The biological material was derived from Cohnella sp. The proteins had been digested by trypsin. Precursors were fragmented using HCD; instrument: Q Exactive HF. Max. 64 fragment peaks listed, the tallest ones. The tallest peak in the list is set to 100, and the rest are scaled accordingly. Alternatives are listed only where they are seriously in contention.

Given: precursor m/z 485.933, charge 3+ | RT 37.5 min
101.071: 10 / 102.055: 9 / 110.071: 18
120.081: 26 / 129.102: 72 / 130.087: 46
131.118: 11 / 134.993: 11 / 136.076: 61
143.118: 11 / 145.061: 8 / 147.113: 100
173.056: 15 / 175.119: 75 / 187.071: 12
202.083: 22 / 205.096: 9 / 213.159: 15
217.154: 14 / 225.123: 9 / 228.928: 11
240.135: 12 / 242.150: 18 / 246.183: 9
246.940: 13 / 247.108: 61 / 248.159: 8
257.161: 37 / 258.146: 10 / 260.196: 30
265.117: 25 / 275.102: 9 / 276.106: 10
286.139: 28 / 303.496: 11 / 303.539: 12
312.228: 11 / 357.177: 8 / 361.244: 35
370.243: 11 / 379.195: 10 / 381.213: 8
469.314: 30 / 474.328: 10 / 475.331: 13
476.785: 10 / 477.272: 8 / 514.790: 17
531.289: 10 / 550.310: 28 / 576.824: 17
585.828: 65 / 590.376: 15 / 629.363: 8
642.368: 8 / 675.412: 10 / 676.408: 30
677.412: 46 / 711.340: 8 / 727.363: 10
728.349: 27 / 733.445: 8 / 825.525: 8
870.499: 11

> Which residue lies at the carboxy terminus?
Lysine, symbol K.

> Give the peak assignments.
ion	m/z
y1 +K	147.113
y2 +I	260.196
y3 +T	361.244
y7	733.445
y8 +H	870.499
y10++ +GT	514.790
y11++ +A	550.310
y12++ +A	585.828
y13++ +L	642.368
b2 +DG	173.056
b3 +L	286.139
b4 +A	357.177
y1-H2O	129.102
y1-NH3	130.087
y9-H2O++	477.272
y12-H2O++	576.824
a2	145.061
a3	258.146
internal GLA	242.150
Imm-H	110.071

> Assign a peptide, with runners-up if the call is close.
DGLAAGTHTATVTIK - high, 99%

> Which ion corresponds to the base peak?
m/z 147.113 is labelled y1, which refers to the last residue (K), charge 1+.

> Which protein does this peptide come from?
S-layer homology domain-containing protein (KB449_33190, A0ABT6TSL8, Cohnella hashimotonis), residues 1063 to 1077.

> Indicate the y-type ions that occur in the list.
y1, y2, y3, y7, y8, y10, y11, y12 and y13.

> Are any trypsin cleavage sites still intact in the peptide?
None present.